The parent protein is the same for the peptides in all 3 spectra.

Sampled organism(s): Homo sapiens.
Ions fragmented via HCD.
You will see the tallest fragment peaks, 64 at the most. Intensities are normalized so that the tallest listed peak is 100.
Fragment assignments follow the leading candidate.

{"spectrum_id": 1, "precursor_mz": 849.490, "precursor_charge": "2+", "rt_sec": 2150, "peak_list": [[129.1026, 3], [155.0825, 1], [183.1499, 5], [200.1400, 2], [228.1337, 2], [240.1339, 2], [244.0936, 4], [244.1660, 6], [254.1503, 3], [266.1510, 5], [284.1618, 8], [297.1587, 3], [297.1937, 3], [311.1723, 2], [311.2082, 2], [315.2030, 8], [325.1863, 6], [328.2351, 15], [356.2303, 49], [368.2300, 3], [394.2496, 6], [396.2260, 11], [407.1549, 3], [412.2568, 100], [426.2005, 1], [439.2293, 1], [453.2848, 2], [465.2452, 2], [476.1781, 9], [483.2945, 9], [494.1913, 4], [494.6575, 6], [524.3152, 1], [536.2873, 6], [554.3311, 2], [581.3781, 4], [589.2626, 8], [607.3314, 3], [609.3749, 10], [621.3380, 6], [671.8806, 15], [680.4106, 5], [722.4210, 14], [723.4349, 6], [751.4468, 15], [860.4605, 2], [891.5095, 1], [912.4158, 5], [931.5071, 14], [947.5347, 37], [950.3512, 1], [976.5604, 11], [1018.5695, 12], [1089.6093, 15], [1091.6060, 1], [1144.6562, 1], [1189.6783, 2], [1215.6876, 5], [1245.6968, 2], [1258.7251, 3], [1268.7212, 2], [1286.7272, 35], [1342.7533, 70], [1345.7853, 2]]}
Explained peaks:
* 129.1026 = y_1-H2O
* 155.0825 = int PG
* 200.1400 = b_2
* 228.1337 = int AGV
* 240.1339 = b_3-NH3
* 254.1503 = int GVP
* 266.1510 = int APP
* 297.1587 = int AAPG
* 297.1937 = y_3-H2O
* 311.1723 = int GVPG
* 315.2030 = y_3
* 325.1863 = int AGVP
* 328.2351 = a_4
* 356.2303 = b_4
* 396.2260 = int PGVAA
* 412.2568 = y_4
* 453.2848 = b_5
* 465.2452 = int PGAPAA
* 483.2945 = y_5
* 554.3311 = y_6
* 581.3781 = a_7
* 609.3749 = b_7
* 671.8806 = y_16²⁺
* 680.4106 = b_8
* 722.4210 = y_8
* 751.4468 = b_9
* 947.5347 = y_11
* 976.5604 = b_12
* 1018.5695 = y_12
* 1089.6093 = y_13
* 1144.6562 = b_14
* 1215.6876 = b_15
* 1245.6968 = y_15
* 1258.7251 = a_16
* 1268.7212 = b_16-H2O
* 1286.7272 = b_16
* 1342.7533 = y_16
Matches:
1) KAGVPGVAAPGAPAAAPPAK (prob. 0.99)

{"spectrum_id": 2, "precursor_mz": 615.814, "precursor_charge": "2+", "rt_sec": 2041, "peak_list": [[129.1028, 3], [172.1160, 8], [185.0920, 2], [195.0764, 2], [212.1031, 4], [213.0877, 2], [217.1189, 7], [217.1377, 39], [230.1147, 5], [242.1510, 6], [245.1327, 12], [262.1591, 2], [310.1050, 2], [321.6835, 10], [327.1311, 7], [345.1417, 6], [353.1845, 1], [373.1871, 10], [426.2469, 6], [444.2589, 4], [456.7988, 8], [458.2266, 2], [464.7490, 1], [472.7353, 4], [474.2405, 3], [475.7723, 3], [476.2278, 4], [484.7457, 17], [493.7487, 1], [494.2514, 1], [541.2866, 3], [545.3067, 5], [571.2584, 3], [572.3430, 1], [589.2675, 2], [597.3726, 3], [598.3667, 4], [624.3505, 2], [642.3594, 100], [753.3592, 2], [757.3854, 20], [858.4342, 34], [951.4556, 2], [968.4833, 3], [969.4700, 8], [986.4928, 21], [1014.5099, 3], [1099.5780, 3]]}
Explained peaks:
* 185.0920 = int DP-CO
* 212.1031 = int QT-H2O
* 213.0877 = int DP
* 217.1189 = y_2
* 217.1377 = a_2
* 230.1147 = int QT
* 242.1510 = int LQ
* 245.1327 = b_2
* 321.6835 = y_6²⁺
* 327.1311 = int QTD-H2O
* 345.1417 = int QTD
* 426.2469 = y_4-H2O
* 444.2589 = y_4
* 458.2266 = int LQTD
* 474.2405 = b_4
* 484.7457 = y_9-H2O²⁺
* 493.7487 = y_9²⁺
* 494.2514 = y_9²⁺ M+1
* 541.2866 = y_10-H2O²⁺
* 545.3067 = y_5
* 571.2584 = b_5-H2O
* 589.2675 = b_5
* 624.3505 = y_6-H2O
* 642.3594 = y_6
* 757.3854 = y_7
* 858.4342 = y_8
* 968.4833 = y_9-H2O
* 969.4700 = y_9-NH3
* 986.4928 = y_9
* 1014.5099 = b_9
* 1099.5780 = y_10
Matches:
1) MLQTDPTARPT (prob. 0.99)

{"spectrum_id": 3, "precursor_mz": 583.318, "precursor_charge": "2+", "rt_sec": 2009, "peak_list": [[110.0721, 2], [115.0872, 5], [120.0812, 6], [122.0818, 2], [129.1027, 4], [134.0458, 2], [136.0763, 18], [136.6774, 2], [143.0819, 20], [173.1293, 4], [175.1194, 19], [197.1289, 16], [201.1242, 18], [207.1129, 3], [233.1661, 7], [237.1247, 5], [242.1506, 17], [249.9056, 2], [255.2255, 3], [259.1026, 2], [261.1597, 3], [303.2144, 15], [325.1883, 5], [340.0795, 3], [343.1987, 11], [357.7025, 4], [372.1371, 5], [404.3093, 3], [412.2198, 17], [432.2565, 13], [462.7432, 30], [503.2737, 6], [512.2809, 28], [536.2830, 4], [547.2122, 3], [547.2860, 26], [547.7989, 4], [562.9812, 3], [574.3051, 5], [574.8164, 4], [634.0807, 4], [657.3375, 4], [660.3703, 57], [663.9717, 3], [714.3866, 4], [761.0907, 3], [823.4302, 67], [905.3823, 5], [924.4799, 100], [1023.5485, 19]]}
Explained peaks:
* 115.0872 = a_2
* 136.0763 = Imm-Y
* 143.0819 = b_2
* 173.1293 = int VT-CO
* 175.1194 = y_1
* 201.1242 = int VT
* 242.1506 = b_3
* 303.2144 = y_2
* 325.1883 = b_4-H2O
* 343.1987 = b_4
* 412.2198 = y_6²⁺
* 432.2565 = y_3
* 462.7432 = y_7²⁺
* 503.2737 = y_8-H2O²⁺
* 512.2809 = y_8²⁺
* 547.2860 = y_4
* 547.7989 = y_9²⁺
* 574.3051 = precursor-H2O²⁺
* 660.3703 = y_5
* 823.4302 = y_6
* 924.4799 = y_7
* 1023.5485 = y_8
Matches:
1) AAVTYIDEKR (prob. 0.99)

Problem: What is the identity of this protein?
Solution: Serine/threonine-protein kinase PLK1 (PLK1, P53350).

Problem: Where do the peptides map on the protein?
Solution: KAGVPGVAAPGAPAAAPPAK (19-38), MLQTDPTARPT (285-295), AAVTYIDEKR (548-557).

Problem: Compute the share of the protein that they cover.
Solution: Covered residues: 41/603 (7%).